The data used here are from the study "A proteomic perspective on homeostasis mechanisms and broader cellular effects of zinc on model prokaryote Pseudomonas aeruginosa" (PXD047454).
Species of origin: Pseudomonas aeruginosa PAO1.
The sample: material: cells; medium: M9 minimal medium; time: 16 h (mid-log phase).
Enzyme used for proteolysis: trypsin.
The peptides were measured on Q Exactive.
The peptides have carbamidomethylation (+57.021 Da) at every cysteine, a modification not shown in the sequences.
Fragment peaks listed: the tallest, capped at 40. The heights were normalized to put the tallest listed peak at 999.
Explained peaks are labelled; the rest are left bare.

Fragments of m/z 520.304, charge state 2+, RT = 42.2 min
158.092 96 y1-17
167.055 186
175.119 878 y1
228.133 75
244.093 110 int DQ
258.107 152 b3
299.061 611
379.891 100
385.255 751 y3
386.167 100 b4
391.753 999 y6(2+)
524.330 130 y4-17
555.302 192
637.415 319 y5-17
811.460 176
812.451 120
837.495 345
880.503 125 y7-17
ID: AADQLRPIR (prob. 0.99)
Modified residues: none; Elemental formula: C44H78N16O13; Theoretical neutral mass: 1038.5934 Da; Share of listed intensity explained: 67%; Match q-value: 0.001; Protein's organism: Pseudomonas aeruginosa